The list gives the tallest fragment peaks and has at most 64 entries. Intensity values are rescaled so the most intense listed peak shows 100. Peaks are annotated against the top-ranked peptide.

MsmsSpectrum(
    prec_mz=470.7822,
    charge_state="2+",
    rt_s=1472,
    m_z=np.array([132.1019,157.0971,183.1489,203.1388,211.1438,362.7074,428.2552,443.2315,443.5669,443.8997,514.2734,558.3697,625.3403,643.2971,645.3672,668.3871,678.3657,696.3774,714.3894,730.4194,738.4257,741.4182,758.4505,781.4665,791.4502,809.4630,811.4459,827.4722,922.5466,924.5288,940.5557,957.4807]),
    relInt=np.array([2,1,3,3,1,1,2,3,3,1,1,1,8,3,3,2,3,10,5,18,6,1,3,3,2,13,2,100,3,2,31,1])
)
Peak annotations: 132.1019 (y1 +L), 203.1388 (y2 +A), 558.3697 (y5 +RAK), 730.4194 (y7 +GD), 827.4722 (y8 +P), 211.1438 (b2 +LP), 738.4257 (b7), 809.4630 (b8 +A), 791.4502 (b8-H2O), 183.1489 (a2), 781.4665 (a8), 940.5557 (precursor), 625.3403 (internal-PGDRAK)
Proposed peptides:
  LPGDRAKAL	65%
  LPGVRQSAL	35%

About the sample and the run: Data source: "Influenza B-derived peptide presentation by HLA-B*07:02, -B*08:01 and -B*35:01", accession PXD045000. Source organism: Homo sapiens. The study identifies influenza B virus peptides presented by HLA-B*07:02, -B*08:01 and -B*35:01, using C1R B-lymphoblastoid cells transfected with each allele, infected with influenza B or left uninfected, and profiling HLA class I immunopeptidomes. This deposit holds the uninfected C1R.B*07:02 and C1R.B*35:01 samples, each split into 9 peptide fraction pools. Recorded for this sample: strain: C1R.B*07:02; material: B-lymphoblastoid cells; genotype: transfected with HLA-B*07:02; treatment: uninfected; extract: HLA class I peptides immunopurified with W6/32 antibody; fraction: pool 9. The peptides under study were measured in the absence of a protease digestion step. The instrument used was Q Exactive.